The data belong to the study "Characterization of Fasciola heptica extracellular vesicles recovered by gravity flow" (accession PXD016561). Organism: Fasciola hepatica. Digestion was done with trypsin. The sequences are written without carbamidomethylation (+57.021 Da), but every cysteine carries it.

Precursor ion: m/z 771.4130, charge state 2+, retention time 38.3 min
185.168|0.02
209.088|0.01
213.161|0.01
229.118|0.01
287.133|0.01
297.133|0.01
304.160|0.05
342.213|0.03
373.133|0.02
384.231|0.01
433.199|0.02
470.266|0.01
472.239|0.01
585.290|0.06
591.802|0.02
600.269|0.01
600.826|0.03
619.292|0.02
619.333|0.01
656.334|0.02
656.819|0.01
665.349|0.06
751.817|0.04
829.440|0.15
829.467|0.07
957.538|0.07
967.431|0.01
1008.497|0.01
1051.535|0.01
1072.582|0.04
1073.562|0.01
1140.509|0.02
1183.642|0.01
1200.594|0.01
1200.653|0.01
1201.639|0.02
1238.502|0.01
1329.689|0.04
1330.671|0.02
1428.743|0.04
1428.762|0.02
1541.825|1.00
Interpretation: IVEQDKPLSVEER (prob. 0.99)
Calculated monoisotopic mass: 1540.8097 Da
Cleavages seen: 9 of 12
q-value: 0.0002
Protein: DNA damage checkpoint protein rad24 (D915_003354, A0A4E0RGQ0)
Species: Fasciola hepatica
Marked peaks: 185.168 = a2 | 213.161 = b2 | 287.133 = y2-NH3 | 304.160 = y2 | 433.199 = y3 | 470.266 = b4 | 585.290 = b5 | 591.802 = y10-H2O²⁺ | 600.826 = y10²⁺ | 619.292 = y5 | 656.334 = y11-H2O²⁺ | 656.819 = y11-NH3²⁺ | 665.349 = y11²⁺ | 829.440 = y7 | 957.538 = y8 | 1072.582 = y9 | 1200.653 = y10 | 1329.689 = y11 | 1428.743 = y12 | 1541.825 = precursor